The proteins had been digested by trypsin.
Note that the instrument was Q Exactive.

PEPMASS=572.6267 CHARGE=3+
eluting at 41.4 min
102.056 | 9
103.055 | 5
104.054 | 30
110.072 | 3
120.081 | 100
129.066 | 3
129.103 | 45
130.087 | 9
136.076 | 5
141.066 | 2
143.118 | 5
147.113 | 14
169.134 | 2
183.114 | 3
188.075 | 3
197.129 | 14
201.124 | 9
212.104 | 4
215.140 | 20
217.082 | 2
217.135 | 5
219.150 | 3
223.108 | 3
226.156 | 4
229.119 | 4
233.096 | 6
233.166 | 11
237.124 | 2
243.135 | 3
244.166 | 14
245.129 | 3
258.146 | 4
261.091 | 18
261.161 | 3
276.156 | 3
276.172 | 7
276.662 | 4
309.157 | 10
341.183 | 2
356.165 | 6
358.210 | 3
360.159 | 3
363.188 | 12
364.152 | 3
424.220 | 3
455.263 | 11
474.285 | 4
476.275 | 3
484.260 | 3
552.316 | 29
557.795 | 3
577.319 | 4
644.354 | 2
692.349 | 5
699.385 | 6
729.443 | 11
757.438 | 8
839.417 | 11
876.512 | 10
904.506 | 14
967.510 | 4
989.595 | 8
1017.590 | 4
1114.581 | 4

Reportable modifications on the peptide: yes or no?
The answer is no.

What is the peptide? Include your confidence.
ELMEVFKFDTISEK
Confidence in the match: almost certain, 99%

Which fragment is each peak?
  147.113 y(1)
  276.156 y(2)
  363.188 y(3)
  476.275 y(4)
  577.319 y(5)
  692.349 y(6)
  839.417 y(7)
  967.510 y(8)
  484.260 y(8)++
  1114.581 y(9)
  557.795 y(9)++
  243.135 b(2)
  129.103 y(1)-H2O
  130.087 y(1)-NH3
  258.146 y(2)-H2O
  356.165 b(3)-H2O
  102.056 a(1)
  215.140 a(2)
  183.114 IS-H2O internal
  201.124 IS internal
  217.082 DT internal
  229.119 EV internal
  233.096 ME-CO internal
  261.091 ME internal
  276.172 FK internal
  360.159 MEV internal
  364.152 FDT internal
  104.054 M immonium
  120.081 F immonium

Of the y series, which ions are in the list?
y1, y2, y3, y4, y5, y6, y7, y8 and y9.